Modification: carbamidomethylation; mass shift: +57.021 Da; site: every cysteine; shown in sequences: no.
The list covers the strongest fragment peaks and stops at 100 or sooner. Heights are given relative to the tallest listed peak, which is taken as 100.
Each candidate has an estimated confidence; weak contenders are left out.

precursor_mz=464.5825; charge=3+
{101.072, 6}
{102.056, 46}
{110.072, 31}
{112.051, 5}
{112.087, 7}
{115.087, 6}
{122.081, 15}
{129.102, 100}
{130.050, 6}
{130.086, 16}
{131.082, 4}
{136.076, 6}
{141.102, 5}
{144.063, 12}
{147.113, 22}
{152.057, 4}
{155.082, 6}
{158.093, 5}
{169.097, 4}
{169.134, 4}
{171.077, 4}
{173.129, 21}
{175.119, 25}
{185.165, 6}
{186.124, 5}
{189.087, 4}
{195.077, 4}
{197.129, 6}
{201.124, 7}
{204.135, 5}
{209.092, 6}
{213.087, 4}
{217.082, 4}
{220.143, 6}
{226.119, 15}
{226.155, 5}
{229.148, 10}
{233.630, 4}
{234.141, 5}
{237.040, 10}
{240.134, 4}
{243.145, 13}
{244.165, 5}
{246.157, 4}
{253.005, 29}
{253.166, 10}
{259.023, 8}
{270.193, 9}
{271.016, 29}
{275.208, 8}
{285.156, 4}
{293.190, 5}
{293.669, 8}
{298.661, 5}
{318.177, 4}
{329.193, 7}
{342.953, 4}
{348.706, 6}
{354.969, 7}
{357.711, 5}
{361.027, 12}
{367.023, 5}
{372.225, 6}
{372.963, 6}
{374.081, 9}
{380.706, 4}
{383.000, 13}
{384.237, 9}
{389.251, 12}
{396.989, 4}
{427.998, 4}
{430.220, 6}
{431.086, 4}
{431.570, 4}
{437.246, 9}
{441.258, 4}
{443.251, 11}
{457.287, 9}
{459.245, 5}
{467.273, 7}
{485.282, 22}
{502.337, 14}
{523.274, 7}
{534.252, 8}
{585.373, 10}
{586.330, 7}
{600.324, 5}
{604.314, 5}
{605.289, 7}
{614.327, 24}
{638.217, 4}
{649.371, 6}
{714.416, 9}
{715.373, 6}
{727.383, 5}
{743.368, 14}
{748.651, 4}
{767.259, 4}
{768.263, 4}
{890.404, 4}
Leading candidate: LRNTEEM[Oxidation]LNKK
Match confidence: firm
Also possible: none in contention
PTMs: oxidation on M7 | Formula: C57H102N18O20S | Error: +1.3 ppm | Matched intensity: 43% | Precursor neutral mass: 1390.726 Da | Residues the ladder does not order: L1-R2
Identified fragments:
| m/z | ion |
|---|---|
| 147.113 | y(1)+ |
| 275.208 | y(2)+ |
| 389.251 | y(3)+ |
| 502.337 | y(4)+ |
| 649.371 | y(5)+ |
| 270.193 | b(2)+ |
| 384.237 | b(3)+ |
| 485.282 | b(4)+ |
| 243.145 | b(4)++ |
| 614.327 | b(5)+ |
| 743.368 | b(6)+ |
| 890.404 | b(7)+ |
| 129.102 | y(1)-H2O+ |
| 130.086 | y(1)-NH3+ |
| 372.225 | y(3)-NH3+ |
| 585.373 | y(5)-CH4SO+ |
| 714.416 | y(6)-CH4SO+ |
| 380.706 | y(6)-H2O++ |
| 253.166 | b(2)-NH3+ |
| 467.273 | b(4)-H2O+ |
| 234.141 | b(4)-H2O++ |
| 298.661 | b(5)-H2O++ |
| 457.287 | a(4)+ |
| 586.330 | a(5)+ |
| 715.373 | a(6)+ |
| 443.251 | precursor-CH4SO+++ |
| 102.056 | Imm-E |
| 112.087 | Imm-R-NH3 |

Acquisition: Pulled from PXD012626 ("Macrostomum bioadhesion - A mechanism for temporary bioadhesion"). The origin of the sample is Macrostomum lignano. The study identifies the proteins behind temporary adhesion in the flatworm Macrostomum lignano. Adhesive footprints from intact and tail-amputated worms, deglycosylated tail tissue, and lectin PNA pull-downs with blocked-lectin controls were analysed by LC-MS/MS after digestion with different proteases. Sample details: strain: DV1. Cleaved with trypsin. Fragment spectra were generated by HCD and measured on Q Exactive.